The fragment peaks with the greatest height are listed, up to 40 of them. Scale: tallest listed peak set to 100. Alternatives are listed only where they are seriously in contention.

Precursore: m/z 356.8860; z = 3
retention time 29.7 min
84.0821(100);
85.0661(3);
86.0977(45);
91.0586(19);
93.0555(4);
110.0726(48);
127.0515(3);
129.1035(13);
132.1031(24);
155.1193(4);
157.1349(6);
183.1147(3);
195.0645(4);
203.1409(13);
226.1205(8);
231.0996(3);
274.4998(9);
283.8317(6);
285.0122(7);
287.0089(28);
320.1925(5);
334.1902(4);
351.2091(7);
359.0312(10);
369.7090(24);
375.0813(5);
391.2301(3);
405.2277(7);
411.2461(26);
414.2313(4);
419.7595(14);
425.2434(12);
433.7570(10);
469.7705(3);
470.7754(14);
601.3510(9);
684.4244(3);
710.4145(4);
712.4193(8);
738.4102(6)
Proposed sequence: KAIRPYHAL
Probability: 0.85
Also possible: n/a
Modified residues: none; Elemental formula: C50H81N15O11; Calculated monoisotopic mass: 1067.6240 Da; Matched intensity: 54%; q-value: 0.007; Protein: GATOR1 complex protein NPRL3 (NPRL3, Q12980); Residues: 253-261; Species: Homo sapiens
Fragment matches: imm K-NH3 at 84.0821, imm L/I at 86.0977, imm H at 110.0726, y1 at 132.1031, b2-NH3 at 183.1147, y2 at 203.1409, precursor-NH3+++ at 351.2091, b7-NH3++ at 425.2434, b7++ at 433.7570, y8++ at 470.7754, b6-NH3 at 712.4193

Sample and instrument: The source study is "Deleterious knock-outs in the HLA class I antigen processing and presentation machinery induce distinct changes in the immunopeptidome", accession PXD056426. Derived from Homo sapiens. The peptides were measured without protease digestion. The spectra come from Q Exactive HF, and fragmentation was by HCD.